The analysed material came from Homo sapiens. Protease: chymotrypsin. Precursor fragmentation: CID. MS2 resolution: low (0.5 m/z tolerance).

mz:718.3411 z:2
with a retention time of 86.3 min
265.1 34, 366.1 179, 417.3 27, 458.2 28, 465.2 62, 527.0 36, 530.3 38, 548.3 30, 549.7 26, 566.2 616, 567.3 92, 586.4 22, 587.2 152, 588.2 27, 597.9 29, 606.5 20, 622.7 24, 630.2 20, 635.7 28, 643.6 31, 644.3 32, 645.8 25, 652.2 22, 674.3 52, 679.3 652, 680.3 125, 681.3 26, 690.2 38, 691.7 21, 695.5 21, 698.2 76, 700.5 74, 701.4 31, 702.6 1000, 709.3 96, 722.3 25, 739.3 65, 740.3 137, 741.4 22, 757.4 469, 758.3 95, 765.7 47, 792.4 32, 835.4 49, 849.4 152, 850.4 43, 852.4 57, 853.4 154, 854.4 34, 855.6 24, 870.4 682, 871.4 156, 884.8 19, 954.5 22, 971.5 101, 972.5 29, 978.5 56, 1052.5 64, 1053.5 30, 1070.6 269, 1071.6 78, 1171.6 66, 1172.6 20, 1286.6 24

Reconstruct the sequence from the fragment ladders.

In neutral form, the 2+ precursor at m/z 718.3411 has a mass of 1434.668 Da.

Beginning at water plus a proton (19.018), read the y ions from the C-terminus:
y2 265.1: +246.1 = a gap that could be D + M, or F + V, or M(+15.99) + V
y3 366.1: +101.0 = T
y4 465.2: +99.1 = V
y5 566.2: +101.0 = T
y6 679.3: +113.1 = L/I
y7 792.4: +113.1 = L/I
y8 849.4: +57.0 = G
y9 978.5: +129.1 = E
Delta mass, final y ion to intact peptide (MH+): 457.2 = a stretch that the mass alone does not identify

b ladder (N-terminus first), start = proton (1.007):
b? 458.2: +457.2 = a stretch that the mass alone does not identify
b? 587.2: +129.0 = E
b? 644.3: +57.1 = G
b? 757.4: +113.1 = L/I
b? 870.4: +113.0 = L/I
b? 971.5: +101.1 = T
b? 1070.6: +99.1 = V
b? 1171.6: +101.0 = T
b? 1286.6: +115.0 = D
The whole peptide (MH+ - H2O) lies 131.1 above the last b ion, matching M

Partial sequence: {457.2}EGLLTVTDM. Each L may be isoleucine.

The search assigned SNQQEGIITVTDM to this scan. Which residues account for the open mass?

Gap 457.2 -> SNQQ (457.192)
Its calculated mass is 1434.666 Da, and the precursor gives 1434.668.

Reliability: 99%
Annotated peaks:
265.1,y2
366.1,y3
458.2,b4
465.2,y4
548.3,y5-18
566.2,y5
567.3,y5 M+1
587.2,b5
588.2,b5 M+1
644.3,b6
679.3,y6
680.3,y6 M+1
709.3,p-18^2+
739.3,b7-18
740.3,b7-17
741.4,b7-17 M+1
757.4,b7
758.3,b7 M+1
792.4,y7
849.4,y8
850.4,y8 M+1
852.4,b8-18
853.4,b8-17
854.4,b8-17 M+1
870.4,b8
871.4,b8 M+1
954.5,b9-17
971.5,b9
972.5,b9 M+1
978.5,y9
1052.5,b10-18
1070.6,b10
1071.6,b10 M+1
1171.6,b11
1172.6,b11 M+1
1286.6,b12